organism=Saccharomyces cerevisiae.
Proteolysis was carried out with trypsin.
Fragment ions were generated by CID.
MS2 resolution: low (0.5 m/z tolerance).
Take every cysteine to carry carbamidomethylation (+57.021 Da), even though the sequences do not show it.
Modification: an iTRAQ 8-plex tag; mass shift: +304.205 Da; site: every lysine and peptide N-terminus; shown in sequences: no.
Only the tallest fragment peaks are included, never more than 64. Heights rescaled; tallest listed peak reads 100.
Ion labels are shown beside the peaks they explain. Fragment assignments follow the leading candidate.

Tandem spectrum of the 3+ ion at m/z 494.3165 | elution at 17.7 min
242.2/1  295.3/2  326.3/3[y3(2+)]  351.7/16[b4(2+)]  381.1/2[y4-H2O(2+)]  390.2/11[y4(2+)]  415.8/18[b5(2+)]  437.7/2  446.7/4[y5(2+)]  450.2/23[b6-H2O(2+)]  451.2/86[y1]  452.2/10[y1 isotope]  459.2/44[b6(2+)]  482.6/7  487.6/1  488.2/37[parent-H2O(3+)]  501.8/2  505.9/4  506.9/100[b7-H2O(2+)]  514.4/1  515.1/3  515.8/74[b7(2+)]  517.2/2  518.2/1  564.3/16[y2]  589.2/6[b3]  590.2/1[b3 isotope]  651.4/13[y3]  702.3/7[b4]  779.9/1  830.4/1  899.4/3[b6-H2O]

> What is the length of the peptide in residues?
8 residues in total.

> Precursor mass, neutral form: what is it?
From (m/z − 1.00728) × 3 we get 1479.928 Da.

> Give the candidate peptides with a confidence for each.
1) NVALQSLK (near certain, 99%)

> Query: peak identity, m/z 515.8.
m/z 515.8, ion b7(2+), the first 7 residues (NVALQSL), charge 2+.

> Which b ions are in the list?
b3, b4, b5, b6 and b7.

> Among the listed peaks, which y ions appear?
y1, y2, y3, y4 and y5.

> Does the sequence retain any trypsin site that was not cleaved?
None.